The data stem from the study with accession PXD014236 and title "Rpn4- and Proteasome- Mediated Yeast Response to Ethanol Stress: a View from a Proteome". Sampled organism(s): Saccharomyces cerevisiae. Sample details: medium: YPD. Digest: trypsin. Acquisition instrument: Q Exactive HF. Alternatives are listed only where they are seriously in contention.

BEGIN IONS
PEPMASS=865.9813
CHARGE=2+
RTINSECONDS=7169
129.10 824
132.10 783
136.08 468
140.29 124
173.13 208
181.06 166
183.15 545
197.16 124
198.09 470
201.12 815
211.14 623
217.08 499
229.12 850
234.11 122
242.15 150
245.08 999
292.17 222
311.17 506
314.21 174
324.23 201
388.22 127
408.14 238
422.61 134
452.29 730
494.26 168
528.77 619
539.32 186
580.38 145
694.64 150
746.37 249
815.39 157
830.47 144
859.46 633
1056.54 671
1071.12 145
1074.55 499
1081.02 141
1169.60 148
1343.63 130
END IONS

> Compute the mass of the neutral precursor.
Neutral mass = 2 × (m/z − 1.00728) = 1729.948 Da.

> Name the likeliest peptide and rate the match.
DEYKPILQSLIVEAL [0.99]

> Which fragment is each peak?
132.10 is y1, 136.08 is imm Y, 173.13 is int(SL-CO), 183.15 is int(PI-CO), 201.12 is int(SL), 211.14 is int(PI), 217.08 is a2, 229.12 is int(VE), 242.15 is int(LQ), 245.08 is b2, 292.17 is int(YK), 314.21 is int(SLI), 324.23 is int(PIL), 408.14 is b3, 452.29 is int(PILQ), 494.26 is b8^2, 528.77 is b9-H2O^2, 539.32 is int(PILQS), 746.37 is b6, 859.46 is b7, 1056.54 is b9-H2O, 1074.55 is b9